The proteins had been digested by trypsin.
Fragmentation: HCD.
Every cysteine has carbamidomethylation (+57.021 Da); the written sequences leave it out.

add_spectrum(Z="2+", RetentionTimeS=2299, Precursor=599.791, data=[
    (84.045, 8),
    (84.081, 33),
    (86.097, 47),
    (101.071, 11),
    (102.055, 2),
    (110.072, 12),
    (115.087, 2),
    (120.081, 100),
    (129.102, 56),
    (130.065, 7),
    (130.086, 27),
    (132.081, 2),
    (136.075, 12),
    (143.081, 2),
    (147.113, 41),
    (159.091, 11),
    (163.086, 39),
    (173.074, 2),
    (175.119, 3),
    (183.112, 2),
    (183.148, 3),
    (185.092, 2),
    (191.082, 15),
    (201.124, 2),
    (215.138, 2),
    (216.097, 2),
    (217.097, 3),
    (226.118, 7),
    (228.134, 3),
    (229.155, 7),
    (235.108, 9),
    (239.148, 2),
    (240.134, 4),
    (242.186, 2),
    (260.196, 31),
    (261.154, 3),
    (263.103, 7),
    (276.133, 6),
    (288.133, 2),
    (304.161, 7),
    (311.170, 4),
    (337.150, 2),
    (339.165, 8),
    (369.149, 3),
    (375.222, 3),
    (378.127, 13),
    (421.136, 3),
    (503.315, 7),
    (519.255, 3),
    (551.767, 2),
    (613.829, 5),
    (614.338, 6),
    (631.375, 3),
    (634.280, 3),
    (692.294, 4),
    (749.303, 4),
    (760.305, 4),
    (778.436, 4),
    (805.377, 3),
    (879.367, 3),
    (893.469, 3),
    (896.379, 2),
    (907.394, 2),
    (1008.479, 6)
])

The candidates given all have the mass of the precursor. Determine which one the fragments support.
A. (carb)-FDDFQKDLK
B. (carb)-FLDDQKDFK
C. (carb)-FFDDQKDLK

A. The matched b and y ions number 9 for A, 3 for B and 6 for C.

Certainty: 99%
Ion assignments:
- immonium F, 120.081
- y1-H2O, 129.102
- immonium L/I, 86.097
- y1, 147.113
- a1, 163.086
- immonium K-NH3, 84.081
- y2, 260.196
- y1-NH3, 130.086
- b1, 191.082
- DDF internal, 378.127
- immonium Q, 101.071
- DF-CO internal, 235.108
- immonium Q-NH3, 84.045
- DF internal, 263.103
- y4, 503.315
- FQ internal, 276.133
- y6, 778.436
- y3, 375.222
- DFQK internal, 519.255
- y5, 631.375
- y7, 893.469
- b3, 421.136
- y2-H2O, 242.186